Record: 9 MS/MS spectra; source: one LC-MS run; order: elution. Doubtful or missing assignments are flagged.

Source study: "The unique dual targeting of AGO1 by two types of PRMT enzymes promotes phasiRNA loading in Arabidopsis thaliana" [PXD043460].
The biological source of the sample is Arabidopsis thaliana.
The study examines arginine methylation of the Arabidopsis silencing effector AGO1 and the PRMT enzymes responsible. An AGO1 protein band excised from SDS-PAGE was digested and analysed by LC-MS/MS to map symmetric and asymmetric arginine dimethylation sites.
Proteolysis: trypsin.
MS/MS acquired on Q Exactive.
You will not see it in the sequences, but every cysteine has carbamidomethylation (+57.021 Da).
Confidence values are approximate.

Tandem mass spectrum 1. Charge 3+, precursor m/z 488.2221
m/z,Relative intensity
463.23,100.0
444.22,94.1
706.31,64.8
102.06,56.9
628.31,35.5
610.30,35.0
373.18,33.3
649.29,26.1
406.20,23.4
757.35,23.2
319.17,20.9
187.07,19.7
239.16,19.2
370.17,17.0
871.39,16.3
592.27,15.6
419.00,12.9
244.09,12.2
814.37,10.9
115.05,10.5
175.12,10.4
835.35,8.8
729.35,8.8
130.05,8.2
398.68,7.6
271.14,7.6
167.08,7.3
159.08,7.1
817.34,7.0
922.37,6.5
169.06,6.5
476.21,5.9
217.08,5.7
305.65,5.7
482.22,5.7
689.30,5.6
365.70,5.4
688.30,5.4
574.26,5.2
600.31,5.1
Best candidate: RTDAPSEGGEGSGSR (very high)
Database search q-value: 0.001
Assigned peaks: Imm-E (102.06) | internal-GG (115.05) | internal-DA-CO (159.08) | y1 (175.12) | internal-DA (187.07) | internal-TD (217.08) | internal-EGG (244.09) | b5^2 (271.14) | b6-H2O^2 (305.65) | y3 (319.17) | b7-H2O^2 (370.17) | b3 (373.18) | b8-H2O^2 (398.68) | y4 (406.20) | b4 (444.22) | y5 (463.23) | precursor-H2O^3 (482.22) | y6-H2O (574.26) | y6 (592.27) | a6 (600.31) | b6-H2O (610.30) | b6 (628.31) | y7 (649.29) | y8-H2O (688.30) | y8 (706.31) | a7 (729.35) | b7 (757.35) | b8 (814.37) | y9-H2O (817.34) | y9 (835.35) | b9 (871.39)

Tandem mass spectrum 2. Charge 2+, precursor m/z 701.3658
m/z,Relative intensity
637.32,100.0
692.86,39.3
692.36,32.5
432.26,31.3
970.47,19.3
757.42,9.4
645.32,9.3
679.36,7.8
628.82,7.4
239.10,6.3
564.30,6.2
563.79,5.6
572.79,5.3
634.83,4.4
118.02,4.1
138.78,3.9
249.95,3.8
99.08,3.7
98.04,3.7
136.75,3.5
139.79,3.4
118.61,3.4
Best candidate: VTCQRPIDREK (high)
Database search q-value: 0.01
Assigned peaks: y3 (432.26) | b9^2 (563.79) | b5 (645.32) | precursor-H2O^2 (692.36) | precursor-NH3^2 (692.86) | y6 (757.42) | b8 (970.47)

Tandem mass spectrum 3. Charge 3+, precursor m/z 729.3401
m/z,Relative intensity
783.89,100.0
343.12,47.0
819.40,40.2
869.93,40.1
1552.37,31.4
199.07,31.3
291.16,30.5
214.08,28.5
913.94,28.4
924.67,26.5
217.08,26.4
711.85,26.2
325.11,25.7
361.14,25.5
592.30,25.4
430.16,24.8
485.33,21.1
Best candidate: SGSESTAGSIETNTGSKTEAGSK (high)
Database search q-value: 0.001
Assigned peaks: internal-SE-H2O (199.07) | b3-H2O (214.08) | internal-SE (217.08) | y3 (291.16) | b4-H2O (343.12) | b4 (361.14) | b5-H2O (430.16) | y6 (592.30) | y14^2 (711.85) | y16^2 (783.89) | y17^2 (819.40) | y18^2 (869.93)

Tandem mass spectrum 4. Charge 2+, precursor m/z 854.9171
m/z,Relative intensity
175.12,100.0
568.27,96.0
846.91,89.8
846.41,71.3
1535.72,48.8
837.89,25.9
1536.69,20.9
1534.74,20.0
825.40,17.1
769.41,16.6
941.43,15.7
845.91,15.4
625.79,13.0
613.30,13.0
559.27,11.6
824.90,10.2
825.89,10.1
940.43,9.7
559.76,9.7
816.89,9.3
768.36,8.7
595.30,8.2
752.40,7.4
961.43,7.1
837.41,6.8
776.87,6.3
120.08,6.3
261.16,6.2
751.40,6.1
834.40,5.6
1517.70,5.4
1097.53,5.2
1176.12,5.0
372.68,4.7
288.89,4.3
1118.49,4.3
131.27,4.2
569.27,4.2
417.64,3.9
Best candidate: LFAQNHNDRHSVDR (high)
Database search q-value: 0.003
Assigned peaks: Imm-F (120.08) | y1 (175.12) | b2 (261.16) | y9-H2O^2 (559.27) | y9-NH3^2 (559.76) | y9^2 (568.27) | y5-H2O (595.30) | y5 (613.30) | y6-H2O (751.40) | y6 (769.41) | b7 (825.40) | precursor-H2O^2 (845.91) | precursor-NH3^2 (846.41) | precursor-NH3^2 iso1 (846.91) | b8 (940.43) | y9-NH3 (1118.49) | b13-NH3 (1517.70) | b13 (1534.74)

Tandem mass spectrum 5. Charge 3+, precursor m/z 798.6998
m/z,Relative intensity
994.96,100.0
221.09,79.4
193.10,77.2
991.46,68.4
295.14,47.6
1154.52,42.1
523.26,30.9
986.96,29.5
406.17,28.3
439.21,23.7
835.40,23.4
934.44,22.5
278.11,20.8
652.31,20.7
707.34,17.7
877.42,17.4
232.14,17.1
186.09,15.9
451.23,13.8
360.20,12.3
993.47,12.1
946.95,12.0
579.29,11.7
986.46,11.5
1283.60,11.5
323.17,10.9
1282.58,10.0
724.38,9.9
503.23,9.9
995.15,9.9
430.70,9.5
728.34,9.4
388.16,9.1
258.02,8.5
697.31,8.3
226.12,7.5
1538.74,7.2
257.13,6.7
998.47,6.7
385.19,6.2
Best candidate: GYGQPPQQQQQYGGPQEYQGR (very high)
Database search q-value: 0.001
Assigned peaks: internal-GQ (186.09) | a2 (193.10) | b2 (221.09) | internal-QP (226.12) | y2 (232.14) | internal-QQ (257.13) | b3 (278.11) | internal-QPP (323.17) | y3 (360.20) | internal-QQQ (385.19) | b4-H2O (388.16) | b4 (406.17) | y7-NH3^2 (430.70) | y7^2 (439.21) | internal-QPPQ (451.23) | b5 (503.23) | y4 (523.26) | internal-PPQQQ (579.29) | y5 (652.31) | y12-NH3^2 (697.31) | internal-PPQQQQ (707.34) | b7 (728.34) | y7 (877.42) | y8 (934.44) | y17-NH3^2 (986.46) | y9 (991.46) | y17^2 (994.96) | y10 (1154.52) | y11 (1282.58)

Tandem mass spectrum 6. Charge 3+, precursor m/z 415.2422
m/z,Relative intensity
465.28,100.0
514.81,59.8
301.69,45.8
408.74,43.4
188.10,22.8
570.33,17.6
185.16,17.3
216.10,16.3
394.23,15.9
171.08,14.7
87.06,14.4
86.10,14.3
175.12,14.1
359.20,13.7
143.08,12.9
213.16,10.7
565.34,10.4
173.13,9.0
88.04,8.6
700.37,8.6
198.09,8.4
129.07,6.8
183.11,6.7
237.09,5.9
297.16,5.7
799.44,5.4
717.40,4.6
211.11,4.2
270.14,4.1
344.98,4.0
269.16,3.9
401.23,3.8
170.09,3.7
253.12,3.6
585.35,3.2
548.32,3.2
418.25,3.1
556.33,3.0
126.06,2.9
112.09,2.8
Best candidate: NTVLVDALSRR (very high)
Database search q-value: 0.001
Assigned peaks: Imm-L/I (86.10) | a1 (87.06) | Imm-D (88.04) | Imm-R-NH3 (112.09) | y1 (175.12) | internal-VL-CO (185.16) | a2 (188.10) | b2-H2O (198.09) | internal-VL (213.16) | b2 (216.10) | b3-H2O (297.16) | y5^2 (301.69) | y6^2 (359.20) | y3-NH3 (401.23) | y7^2 (408.74) | y3 (418.25) | y8^2 (465.28) | y9^2 (514.81) | y10-H2O^2 (556.33) | y10^2 (565.34) | y5-NH3 (585.35) | y6-NH3 (700.37) | y6 (717.40) | y7-NH3 (799.44)

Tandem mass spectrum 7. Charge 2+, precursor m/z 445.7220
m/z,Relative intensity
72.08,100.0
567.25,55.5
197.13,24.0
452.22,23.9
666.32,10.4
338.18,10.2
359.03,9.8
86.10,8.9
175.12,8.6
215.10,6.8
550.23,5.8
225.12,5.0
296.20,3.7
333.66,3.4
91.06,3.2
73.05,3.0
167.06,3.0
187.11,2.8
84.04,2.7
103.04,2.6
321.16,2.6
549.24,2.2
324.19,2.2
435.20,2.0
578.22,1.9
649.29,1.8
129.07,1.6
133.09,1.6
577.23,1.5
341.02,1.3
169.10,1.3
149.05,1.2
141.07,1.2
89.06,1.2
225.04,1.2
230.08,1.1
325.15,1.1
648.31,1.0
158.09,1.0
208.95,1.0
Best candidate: (pyro)-QLVDNYR (very high)
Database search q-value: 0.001
Assigned peaks: Imm-V (72.08) | a1 (84.04) | Imm-L/I (86.10) | y1-NH3 (158.09) | y1 (175.12) | internal-VD-CO (187.11) | a2 (197.13) | internal-VD (215.10) | b2 (225.12) | internal-DN (230.08) | a3 (296.20) | y2-NH3 (321.16) | b3 (324.19) | y5-NH3^2 (325.15) | y5^2 (333.66) | y2 (338.18) | y3-NH3 (435.20) | y3 (452.22) | y4-H2O (549.24) | y4-NH3 (550.23) | y4 (567.25) | y5-H2O (648.31) | y5-NH3 (649.29) | y5 (666.32)

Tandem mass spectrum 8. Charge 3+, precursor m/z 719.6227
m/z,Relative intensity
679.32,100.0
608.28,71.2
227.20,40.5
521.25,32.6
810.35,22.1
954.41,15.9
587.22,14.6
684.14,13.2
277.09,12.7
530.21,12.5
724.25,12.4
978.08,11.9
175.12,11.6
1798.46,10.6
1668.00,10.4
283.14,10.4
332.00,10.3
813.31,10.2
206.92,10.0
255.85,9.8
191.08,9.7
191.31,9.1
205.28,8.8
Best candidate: FYM(ox)EPETSDSGSMASGSMAR (high)
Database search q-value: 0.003
Assigned peaks: y1 (175.12) | internal-M(ox)E (277.09) | a2 (283.14) | y5 (521.25) | internal-PETSD (530.21) | b4 (587.22) | y6 (608.28) | y7 (679.32) | y8 (810.35) | b6 (813.31) | y10 (954.41)

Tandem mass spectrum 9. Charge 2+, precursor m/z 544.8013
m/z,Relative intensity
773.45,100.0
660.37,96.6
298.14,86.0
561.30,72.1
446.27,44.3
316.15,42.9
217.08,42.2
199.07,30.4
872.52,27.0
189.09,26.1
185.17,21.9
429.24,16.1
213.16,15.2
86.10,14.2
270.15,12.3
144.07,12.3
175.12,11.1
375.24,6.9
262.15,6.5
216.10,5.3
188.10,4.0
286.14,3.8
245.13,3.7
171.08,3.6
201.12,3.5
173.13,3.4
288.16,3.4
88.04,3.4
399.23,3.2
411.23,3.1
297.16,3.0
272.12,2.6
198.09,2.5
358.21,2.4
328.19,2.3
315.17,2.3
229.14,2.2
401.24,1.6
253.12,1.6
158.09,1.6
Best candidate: ESVIVSEGIR (moderate)
Assigned peaks: Imm-L/I (86.10) | y1-NH3 (158.09) | y1 (175.12) | internal-VI-CO (185.17) | a2 (189.09) | b2-H2O (199.07) | internal-VI (213.16) | b2 (217.08) | a3 (288.16) | b3-H2O (298.14) | b3 (316.15) | a4 (401.24) | b4-H2O (411.23) | b4 (429.24) | y5 (561.30) | y6 (660.37) | y7 (773.45) | y8 (872.52)